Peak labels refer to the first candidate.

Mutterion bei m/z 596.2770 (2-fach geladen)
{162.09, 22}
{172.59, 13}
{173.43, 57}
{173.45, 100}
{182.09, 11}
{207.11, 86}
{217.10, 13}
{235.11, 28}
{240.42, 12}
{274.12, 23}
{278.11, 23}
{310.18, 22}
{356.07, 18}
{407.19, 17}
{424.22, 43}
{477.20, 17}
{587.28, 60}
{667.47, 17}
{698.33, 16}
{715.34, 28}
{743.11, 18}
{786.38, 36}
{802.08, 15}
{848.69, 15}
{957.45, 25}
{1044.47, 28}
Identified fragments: y2+ = 310.18, y3+ = 424.22, y4+ = 587.28, y5+ = 715.34, y6+ = 786.38, y8+ = 957.45, y9+ = 1044.47, b2+ = 235.11, b5+ = 477.20, y3-NH3+ = 407.19, y5-NH3+ = 698.33, b2-H2O+ = 217.10, b3-H2O+ = 274.12, a2+ = 207.11, internal YN = 278.11
Candidates:
  FSGNAQYNYK (99%)
Modifications: none; Formula: C54H74N14O17; Monoisotopic mass: 1190.5356 Da; Mass error: +3.2 ppm; Bonds covered: 7 of 9; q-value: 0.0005; Species: Clostridioides difficile; Measured neutral mass: 1190.539 Da

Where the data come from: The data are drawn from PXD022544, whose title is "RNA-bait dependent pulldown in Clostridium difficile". This one is from Clostridioides difficile 630. Proteolysis was carried out with trypsin. The measurements used Orbitrap Fusion as the mass spectrometer and HCD for fragmentation.